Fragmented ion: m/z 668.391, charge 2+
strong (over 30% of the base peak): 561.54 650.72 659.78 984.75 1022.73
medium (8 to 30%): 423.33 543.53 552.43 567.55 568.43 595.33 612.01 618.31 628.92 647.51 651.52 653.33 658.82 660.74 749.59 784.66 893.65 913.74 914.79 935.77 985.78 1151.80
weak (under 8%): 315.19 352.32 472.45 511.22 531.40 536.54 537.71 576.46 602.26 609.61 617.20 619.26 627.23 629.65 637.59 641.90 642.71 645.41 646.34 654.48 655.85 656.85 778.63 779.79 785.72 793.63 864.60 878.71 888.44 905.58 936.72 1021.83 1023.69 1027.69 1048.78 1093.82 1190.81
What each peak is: [(561.54, "y10++"), (659.78, "p-H2O++"), (984.75, "y9"), (913.74, "y8"), (935.77, "b9"), (612.01, "y11++"), (914.79, "y8 13C"), (784.66, "y7"), (552.43, "b5"), (985.78, "y9 13C"), (647.51, "b6-H2O"), (423.33, "b4"), (543.53, "y5"), (793.63, "b7"), (472.45, "y4"), (1048.78, "b10"), (864.60, "b8"), (785.72, "y7 13C"), (936.72, "b9 13C"), (352.32, "b3")]
Ranked matches:
1. LTHAELQAAILR, 0.99
Matched intensity: 51%
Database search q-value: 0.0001

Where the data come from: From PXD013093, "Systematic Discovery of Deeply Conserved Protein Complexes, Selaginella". Derived from Selaginella moellendorffii. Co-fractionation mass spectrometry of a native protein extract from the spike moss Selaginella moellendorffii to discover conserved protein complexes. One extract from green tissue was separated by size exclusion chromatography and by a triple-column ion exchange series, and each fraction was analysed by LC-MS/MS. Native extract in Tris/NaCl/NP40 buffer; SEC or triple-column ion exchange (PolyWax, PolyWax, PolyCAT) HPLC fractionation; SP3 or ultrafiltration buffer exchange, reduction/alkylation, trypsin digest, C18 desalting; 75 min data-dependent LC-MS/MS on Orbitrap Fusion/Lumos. Experimental condition: run type: fraction series; material: green tissue; extract: native protein extract, size exclusion chromatography; fraction: SEC fraction 26. Digest: trypsin. Run on Orbitrap Fusion Lumos. Fragment tolerance: 0.5 m/z.